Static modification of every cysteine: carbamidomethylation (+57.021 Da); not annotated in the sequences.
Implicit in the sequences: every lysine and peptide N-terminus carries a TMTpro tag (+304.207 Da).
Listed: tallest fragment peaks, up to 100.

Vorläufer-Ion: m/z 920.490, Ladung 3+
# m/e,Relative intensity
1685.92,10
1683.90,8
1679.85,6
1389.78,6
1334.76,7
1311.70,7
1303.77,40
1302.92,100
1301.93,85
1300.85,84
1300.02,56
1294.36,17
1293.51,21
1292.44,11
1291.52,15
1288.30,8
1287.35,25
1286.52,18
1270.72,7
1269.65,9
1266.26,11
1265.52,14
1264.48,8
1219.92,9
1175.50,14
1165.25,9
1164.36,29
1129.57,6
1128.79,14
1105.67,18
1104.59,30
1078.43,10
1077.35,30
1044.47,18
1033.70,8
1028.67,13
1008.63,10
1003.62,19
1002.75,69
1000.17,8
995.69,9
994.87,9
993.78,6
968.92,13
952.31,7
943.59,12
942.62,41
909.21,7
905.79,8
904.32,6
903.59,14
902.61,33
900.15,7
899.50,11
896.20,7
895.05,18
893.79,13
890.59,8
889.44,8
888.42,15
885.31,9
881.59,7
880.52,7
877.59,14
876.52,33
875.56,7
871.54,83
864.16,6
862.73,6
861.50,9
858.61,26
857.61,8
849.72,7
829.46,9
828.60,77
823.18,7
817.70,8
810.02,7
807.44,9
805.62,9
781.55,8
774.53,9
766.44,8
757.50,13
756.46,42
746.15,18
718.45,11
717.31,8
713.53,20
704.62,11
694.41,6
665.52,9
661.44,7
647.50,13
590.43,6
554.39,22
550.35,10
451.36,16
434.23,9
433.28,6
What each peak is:
y1 +K 451.36
y4 +FTG 756.46
y5 +D 871.54
y9 1269.65
y10 2+ +R 713.53
y12 2+ +TE 828.60
y14 2+ +IN[Deamidated] 942.62
y15 2+ +D 1000.17
y16 2+ +G 1028.67
y18 2+ +TV 1128.79
y19 2+ +A 1164.36
b1 +Q 433.28
b6 876.52
b8 +IN[Deamidated] 1104.59
b10 +TE 1334.76
b11 2+ +R 746.15
b13 2+ +PG 823.18
b14 2+ +M 888.42
b16 2+ +LD 1002.75
y1-NH3 434.23
b4 or y10-H2O 2+ 704.62
y4 M+1 757.50
b6 M+1 877.59
b8 M+1 1105.67
y9 M+1 1270.72
Leading candidate: QATVGDIN[Deamidated]TERPGMLDFTGK
Assignment confidence: 95%
Close rivals: n/a
Modifications: deamidation on N8 | Molecular formula: C107[13C]14H197N27[15N]4O39S | Calculated monoisotopic mass: 2758.4457 Da | Intensity explained: 35% | From protein: Acyl-CoA-binding protein (DBI, P07108) | Residues: 34-53 | Taxon: Homo sapiens | Observed mass: 2758.448 Da

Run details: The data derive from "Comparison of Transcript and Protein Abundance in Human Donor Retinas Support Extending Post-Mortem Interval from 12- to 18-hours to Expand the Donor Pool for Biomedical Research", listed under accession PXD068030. The sample under study is from Homo sapiens. The sample: material: retina (macular punch inferior to fovea); mixed in multiplex: post-mortem interval 12 h and 18 h, 7 donors; fraction: high pH fraction 27% acetonitrile. Enzyme: trypsin. Tandem mass spectra were obtained on Orbitrap Eclipse by means of CID fragmentation. Fragment masses are of low resolution, good to about 0.5 m/z.